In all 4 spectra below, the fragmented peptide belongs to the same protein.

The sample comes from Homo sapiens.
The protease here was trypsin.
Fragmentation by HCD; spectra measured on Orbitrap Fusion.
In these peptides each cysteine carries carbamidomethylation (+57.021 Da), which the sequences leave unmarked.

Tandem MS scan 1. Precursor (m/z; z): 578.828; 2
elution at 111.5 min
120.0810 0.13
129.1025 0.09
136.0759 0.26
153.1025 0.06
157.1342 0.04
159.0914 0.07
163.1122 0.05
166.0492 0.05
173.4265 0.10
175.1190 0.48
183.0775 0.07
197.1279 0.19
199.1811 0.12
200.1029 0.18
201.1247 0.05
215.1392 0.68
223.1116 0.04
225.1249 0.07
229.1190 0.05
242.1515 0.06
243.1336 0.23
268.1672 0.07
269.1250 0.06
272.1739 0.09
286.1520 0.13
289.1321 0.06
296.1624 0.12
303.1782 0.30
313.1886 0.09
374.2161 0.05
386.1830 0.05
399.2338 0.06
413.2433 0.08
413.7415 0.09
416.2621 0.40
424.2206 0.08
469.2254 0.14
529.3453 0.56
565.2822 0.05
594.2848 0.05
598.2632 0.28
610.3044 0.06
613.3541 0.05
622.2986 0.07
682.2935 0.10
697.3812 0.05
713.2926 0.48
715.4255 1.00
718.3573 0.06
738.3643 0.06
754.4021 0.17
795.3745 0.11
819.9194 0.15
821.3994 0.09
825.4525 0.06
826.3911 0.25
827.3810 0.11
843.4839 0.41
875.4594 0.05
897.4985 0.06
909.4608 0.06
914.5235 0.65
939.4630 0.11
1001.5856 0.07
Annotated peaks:
159.0914 W immonium
175.1190 y1
200.1029 int AQ
215.1392 a2
225.1249 b2-H2O
242.1515 int IQ
243.1336 b2
286.1520 y2-NH3
296.1624 b3-H2O
303.1782 y2
313.1886 int LAQ
386.1830 int AQW
399.2338 y3-NH3
416.2621 y3
424.2206 b4-H2O
529.3453 y4
610.3044 b5-H2O
715.4255 y5
843.4839 y6
897.4985 y7-NH3
914.5235 y7
Suggested sequence: ELAQWLIQR (firm)

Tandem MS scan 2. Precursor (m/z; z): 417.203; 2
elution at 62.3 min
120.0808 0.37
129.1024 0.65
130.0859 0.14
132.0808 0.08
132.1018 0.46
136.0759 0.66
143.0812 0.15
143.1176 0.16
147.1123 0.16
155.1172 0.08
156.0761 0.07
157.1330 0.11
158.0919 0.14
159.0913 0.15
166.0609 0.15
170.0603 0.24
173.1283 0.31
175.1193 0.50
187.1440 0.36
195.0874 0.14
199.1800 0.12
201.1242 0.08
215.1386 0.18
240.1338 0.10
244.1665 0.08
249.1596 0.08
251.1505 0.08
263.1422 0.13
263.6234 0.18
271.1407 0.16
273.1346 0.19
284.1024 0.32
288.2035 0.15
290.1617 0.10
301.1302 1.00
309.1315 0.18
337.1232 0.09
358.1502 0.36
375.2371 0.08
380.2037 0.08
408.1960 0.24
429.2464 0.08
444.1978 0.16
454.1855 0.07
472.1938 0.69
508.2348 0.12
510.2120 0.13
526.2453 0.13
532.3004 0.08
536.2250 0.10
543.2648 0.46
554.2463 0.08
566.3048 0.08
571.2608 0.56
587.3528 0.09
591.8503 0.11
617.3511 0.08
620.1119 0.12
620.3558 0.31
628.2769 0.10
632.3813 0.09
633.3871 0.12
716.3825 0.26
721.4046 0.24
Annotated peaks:
132.1018 y1
136.0759 Y immonium
263.1422 y2
271.1407 int GNV
273.1346 a2
301.1302 b2
309.1315 int HGN
358.1502 b3
408.1960 parent-H2O^2
444.1978 a4
454.1855 b4-H2O
472.1938 b4
543.2648 a5
571.2608 b5
Suggested sequence: YHGNVML (good)

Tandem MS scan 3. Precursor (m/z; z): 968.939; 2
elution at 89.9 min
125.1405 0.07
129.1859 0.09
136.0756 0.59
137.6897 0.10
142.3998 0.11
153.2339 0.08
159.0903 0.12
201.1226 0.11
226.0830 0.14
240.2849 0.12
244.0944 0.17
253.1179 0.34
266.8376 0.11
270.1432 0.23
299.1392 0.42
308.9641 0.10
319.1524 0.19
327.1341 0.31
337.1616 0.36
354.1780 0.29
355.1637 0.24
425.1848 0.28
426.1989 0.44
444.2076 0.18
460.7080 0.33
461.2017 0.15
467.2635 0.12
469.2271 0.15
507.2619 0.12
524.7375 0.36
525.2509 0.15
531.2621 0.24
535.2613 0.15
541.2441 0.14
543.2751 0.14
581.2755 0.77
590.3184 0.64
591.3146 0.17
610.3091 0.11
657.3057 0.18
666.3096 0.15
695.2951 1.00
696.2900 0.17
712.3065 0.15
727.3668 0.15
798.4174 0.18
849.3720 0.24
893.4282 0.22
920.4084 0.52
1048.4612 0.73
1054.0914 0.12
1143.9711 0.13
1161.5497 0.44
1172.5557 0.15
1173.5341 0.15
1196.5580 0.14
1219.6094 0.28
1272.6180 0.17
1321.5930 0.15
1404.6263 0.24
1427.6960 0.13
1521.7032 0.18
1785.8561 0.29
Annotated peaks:
136.0756 Y immonium
201.1226 int TV
253.1179 y2
299.1392 int YY-CO
319.1524 b3-H2O
327.1341 int YY
337.1616 b3
354.1780 int PGAQ
425.1848 b8^2
460.7080 b9^2
467.2635 int PGAQL
524.7375 b10^2
535.2613 b5
581.2755 b11^2
695.2951 b6
849.3720 b8
920.4084 b9
1048.4612 b10
1161.5497 b11
1321.5930 b12
1404.6263 b13-H2O
1521.7032 b14
Suggested sequence: HAQPTCPGAQLCTVYYA (firm)

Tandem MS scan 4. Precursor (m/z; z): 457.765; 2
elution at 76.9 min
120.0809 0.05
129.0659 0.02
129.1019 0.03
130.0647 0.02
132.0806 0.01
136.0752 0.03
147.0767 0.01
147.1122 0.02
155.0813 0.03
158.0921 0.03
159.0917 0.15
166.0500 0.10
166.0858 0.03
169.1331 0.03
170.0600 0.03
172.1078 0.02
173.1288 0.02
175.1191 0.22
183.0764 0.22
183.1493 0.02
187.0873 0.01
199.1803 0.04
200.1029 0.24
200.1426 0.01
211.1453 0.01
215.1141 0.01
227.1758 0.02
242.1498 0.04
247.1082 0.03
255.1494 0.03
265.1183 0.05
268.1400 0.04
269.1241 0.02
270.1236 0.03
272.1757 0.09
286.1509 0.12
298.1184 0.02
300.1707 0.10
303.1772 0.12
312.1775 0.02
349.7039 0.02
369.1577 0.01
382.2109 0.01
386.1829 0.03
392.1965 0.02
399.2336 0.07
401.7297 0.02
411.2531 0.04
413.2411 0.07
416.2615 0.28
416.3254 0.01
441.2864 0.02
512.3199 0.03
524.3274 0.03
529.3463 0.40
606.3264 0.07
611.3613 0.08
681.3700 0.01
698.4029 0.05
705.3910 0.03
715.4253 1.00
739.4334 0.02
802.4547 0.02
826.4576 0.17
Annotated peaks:
158.0921 y1-NH3
159.0917 W immonium
172.1078 a2
175.1191 y1
183.0764 b2-NH3
199.1803 int LI-CO
200.1029 b2
227.1758 int LI
242.1498 int IQ
272.1757 int WL-CO
286.1509 y2-NH3
300.1707 int WL
303.1772 y2
349.7039 y5-NH3^2
369.1577 b3-NH3
386.1829 b3
399.2336 y3-NH3
416.2615 y3
512.3199 y4-NH3
529.3463 y4
698.4029 y5-NH3
715.4253 y5
826.4576 y6-NH3
Suggested sequence: AQWLIQR (firm)

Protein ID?
Fatty acid synthase (FASN, P49327).